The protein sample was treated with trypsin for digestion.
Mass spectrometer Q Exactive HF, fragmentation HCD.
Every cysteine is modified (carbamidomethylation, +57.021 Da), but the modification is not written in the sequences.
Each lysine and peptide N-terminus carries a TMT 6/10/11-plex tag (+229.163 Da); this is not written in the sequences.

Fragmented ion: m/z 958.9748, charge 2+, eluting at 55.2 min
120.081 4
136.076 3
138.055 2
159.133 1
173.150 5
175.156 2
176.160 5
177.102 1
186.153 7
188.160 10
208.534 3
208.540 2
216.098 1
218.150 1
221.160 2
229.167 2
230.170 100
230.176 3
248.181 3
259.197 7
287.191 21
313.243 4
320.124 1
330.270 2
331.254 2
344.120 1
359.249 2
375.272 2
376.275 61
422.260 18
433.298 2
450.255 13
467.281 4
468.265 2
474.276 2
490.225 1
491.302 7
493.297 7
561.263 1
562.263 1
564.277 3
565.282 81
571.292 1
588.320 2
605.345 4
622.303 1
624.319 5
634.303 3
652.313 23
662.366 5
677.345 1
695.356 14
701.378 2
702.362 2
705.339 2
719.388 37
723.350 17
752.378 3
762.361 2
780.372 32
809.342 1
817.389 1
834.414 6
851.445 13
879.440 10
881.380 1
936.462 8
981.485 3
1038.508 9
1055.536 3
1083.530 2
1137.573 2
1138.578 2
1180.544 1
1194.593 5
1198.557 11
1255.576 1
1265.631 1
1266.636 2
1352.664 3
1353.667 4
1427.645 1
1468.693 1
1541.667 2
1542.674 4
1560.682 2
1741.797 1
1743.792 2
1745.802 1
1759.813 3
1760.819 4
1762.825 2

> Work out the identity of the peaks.
376.275: y1
491.302: y2
605.345: y3
662.366: y4
719.388: y5
834.414: y6
981.485: y7
1038.508: y8
1137.573: y9
1194.593: y10
1265.631: y11
1352.664: y12
287.191: b1
450.255: b2
565.282: b3
652.313: b4
723.350: b5
780.372: b6
879.440: b7
936.462: b8
1083.530: b9
1198.557: b10
1255.576: b11
1541.667: b14
359.249: y1-NH3
474.276: y2-NH3
588.320: y3-NH3
701.378: y5-H2O
702.362: y5-NH3
817.389: y6-NH3
624.319: y11-H2O++
634.303: b4-H2O
705.339: b5-H2O
762.361: b6-H2O
1180.544: b10-H2O
259.197: a1
422.260: a2
695.356: a5
752.378: a6
851.445: a7
1055.536: a9
216.098: int. SAG
320.124: int. GFD
344.120: int. DGGN
120.081: imm. F
136.076: imm. Y
230.170: intact tag
1138.578: y9 iso1
1266.636: y11 iso1
1353.667: y12 iso1
1542.674: b14 iso1

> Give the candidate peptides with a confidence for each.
{"GYDSAGVGFDGGNDK": "99%"}